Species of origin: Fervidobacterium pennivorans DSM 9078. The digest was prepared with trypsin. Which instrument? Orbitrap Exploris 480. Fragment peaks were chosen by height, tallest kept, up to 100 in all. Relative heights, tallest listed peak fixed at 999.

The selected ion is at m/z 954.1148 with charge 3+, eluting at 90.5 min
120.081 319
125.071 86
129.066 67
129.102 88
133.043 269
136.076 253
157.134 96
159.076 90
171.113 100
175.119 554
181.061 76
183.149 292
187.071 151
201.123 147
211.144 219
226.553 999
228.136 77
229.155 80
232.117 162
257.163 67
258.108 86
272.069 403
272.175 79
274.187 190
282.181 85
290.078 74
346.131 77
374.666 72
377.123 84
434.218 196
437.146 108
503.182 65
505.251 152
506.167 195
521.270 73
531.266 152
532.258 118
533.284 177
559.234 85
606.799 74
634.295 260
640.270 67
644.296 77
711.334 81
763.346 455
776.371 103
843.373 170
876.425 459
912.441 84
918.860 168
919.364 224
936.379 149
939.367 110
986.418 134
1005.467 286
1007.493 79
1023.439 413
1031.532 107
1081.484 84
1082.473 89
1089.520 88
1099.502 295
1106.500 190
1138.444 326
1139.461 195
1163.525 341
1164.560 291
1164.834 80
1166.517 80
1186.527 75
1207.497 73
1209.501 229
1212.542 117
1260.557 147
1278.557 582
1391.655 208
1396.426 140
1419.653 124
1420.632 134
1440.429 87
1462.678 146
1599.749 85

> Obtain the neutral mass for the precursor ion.
Taking the proton mass 1.00728 off the m/z and then multiplying by 3 gives 2859.323 Da.

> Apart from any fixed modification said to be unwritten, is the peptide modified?
Yes, namely carbamidomethylation on C25.

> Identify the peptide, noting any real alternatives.
VTYSGSGYGGGLIGEAIDGTEIEEC(cam)AVR (0.99)

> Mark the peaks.
C(cam) immonium	133.043
Y immonium	136.076
y1	175.119
b2	201.123
int GGL	228.136
y2-NH3	257.163
int GEA	258.108
y2	274.187
y4	505.251
y5	634.295
y6	763.346
y7	876.425
b11	986.418
y8	1005.467
b12-H2O	1081.484
b12	1099.502
y9	1106.500
y10	1163.525
y11-H2O	1260.557
y11	1278.557
y12	1391.655
y13	1462.678

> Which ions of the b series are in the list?
b2, b11 and b12.

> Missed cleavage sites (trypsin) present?
There are none.

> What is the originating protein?
Uncharacterized protein (Ferpe_1999, H9UEV4), residues 581 to 608.

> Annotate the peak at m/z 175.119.
The peak at m/z 175.119 is the ion y1, which here means the last residue (R), charge 1+.